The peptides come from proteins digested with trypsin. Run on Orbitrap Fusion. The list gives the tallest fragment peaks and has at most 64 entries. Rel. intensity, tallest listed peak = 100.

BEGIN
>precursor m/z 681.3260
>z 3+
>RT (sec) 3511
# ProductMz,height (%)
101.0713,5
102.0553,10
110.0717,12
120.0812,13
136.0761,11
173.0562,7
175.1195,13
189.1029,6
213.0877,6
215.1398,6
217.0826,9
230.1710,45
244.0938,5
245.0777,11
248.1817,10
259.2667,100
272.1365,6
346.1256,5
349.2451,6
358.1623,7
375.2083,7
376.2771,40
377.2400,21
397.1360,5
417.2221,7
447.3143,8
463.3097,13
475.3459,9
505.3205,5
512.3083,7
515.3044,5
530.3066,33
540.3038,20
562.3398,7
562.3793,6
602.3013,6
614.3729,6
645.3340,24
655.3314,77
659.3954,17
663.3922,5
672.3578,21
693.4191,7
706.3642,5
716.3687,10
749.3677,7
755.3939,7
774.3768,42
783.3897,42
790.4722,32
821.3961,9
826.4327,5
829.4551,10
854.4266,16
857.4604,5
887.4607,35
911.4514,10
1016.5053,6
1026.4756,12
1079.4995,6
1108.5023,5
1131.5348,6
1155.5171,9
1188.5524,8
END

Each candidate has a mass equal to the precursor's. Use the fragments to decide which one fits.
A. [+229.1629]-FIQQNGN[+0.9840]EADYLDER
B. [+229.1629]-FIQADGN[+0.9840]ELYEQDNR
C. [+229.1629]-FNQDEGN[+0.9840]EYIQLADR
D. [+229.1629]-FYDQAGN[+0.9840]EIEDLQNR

Chosen: D ([+229.1629]-FYDQAGN[+0.9840]EIEDLQNR). b and y ions matched: 2 for A, 2 for B, 2 for C and 17 for D.

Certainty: very high, 99%
Identified fragments: 175.1195: y(1), 417.2221: y(3), 530.3066: y(4), 645.3340: y(5), 774.3768: y(6), 887.4607: y(7), 1016.5053: y(8), 1131.5348: y(9), 1188.5524: y(10), 377.2400: b(1), 540.3038: b(2), 655.3314: b(3), 783.3897: b(4), 854.4266: b(5), 911.4514: b(6), 1026.4756: b(7), 1155.5171: b(8), 272.1365: y(2)-NH3, 349.2451: a(1), 512.3083: a(2), 755.3939: a(4), 826.4327: a(5), 173.0562: internal GN[+0.9840], 217.0826: internal N[+0.9840]E-CO, 244.0938: internal DQ, 245.0777: internal N[+0.9840]E, 358.1623: internal N[+0.9840]EI, 101.0713: immonium Q, 102.0553: immonium E, 120.0812: immonium F, 136.0761: immonium Y, 230.1710: tag ion